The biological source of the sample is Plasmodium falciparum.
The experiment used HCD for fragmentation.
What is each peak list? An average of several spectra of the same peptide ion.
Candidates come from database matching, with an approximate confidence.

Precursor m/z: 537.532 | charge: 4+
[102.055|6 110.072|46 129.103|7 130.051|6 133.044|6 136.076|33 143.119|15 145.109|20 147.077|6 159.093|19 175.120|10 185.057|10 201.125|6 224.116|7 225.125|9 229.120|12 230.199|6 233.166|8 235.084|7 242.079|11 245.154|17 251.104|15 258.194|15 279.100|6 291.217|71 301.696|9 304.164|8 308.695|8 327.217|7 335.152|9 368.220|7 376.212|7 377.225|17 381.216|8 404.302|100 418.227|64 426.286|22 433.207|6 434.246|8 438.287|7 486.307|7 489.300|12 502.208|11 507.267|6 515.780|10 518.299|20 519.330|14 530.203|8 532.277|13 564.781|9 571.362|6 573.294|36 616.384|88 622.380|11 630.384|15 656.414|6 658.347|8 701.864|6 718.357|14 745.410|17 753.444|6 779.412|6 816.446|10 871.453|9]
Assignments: 291.22 -> y1 +K(itraq4), 404.30 -> y2 +L, 519.33 -> y3 +D, 616.38 -> y4 +P, 308.70 -> y4(2+), 753.44 -> y5 +H, 377.23 -> y5(2+), 434.25 -> y6(2+) +N, 515.78 -> y7(2+) +Y, 573.29 -> y8(2+) +D, 658.35 -> y10(2+) +GI, 701.86 -> y11(2+) +S, 258.19 -> b1 +(itraq4)-I, 418.23 -> b2 +C(cam), 630.38 -> b4 +VI, 745.41 -> b5 +D, 368.22 -> y5-H2O(2+), 507.27 -> y7-NH3(2+), 564.78 -> y8-NH3(2+), 871.45 -> b7-H2O, 230.20 -> a1, 489.30 -> a3, 201.13 -> internal-ID-CO, 229.12 -> internal-ID, 251.10 -> internal-DY-CO, 279.10 -> internal-DY, 530.20 -> internal-DYNH, 110.07 -> immonium H, 133.04 -> immonium C(cam), 136.08 -> immonium Y, 145.11 -> tag ion
Assignment: (itraq4)-IC(cam)VIDSGIDYNHPDLK(itraq4)
Confidence: 0.99
PTMs: an iTRAQ 4-plex tag on the N-terminus, carbamidomethylation on C2 and an iTRAQ 4-plex tag on K16
Calculated monoisotopic mass: 2146.0972 Da
Bond coverage: 13 of 15
Order not fixed by the main ion series: V3-I4, G7-I8